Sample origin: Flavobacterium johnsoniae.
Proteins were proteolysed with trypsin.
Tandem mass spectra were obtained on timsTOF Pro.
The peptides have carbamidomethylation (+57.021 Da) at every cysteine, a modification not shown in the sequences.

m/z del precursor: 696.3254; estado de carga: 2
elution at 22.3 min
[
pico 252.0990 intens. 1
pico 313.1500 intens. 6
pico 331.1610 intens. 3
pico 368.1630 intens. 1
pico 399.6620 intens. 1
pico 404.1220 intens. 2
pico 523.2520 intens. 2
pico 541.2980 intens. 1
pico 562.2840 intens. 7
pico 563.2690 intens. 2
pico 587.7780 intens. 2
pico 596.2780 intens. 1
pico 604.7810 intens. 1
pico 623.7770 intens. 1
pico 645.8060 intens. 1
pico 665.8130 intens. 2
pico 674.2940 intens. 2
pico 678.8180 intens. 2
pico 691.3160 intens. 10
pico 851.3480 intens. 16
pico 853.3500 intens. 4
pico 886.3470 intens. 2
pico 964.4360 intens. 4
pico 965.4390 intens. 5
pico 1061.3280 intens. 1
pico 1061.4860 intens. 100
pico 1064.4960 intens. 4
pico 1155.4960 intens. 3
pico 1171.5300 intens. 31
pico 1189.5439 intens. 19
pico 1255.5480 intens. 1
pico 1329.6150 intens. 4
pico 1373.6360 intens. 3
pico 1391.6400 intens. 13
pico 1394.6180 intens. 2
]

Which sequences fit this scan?
1. TTQPLCENCLR (99%)

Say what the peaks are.
313.1500: b3-H2O+
331.1610: b3+
404.1220: int. CEN
541.2980: b5+
645.8060: y10++
674.2940: y5-NH3+
691.3160: y5+
851.3480: y6+
964.4360: y7+
965.4390: y7+ isotope
1061.4860: y8+
1171.5300: y9-H2O+
1189.5439: y9+
1391.6400: precursor+

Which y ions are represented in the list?
y5, y6, y7, y8, y9 and y10.

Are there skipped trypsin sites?
No.

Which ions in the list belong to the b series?
b3 and b5.

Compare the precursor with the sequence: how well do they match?
The error is +2.1 ppm, given a calculated m/z of 696.3239.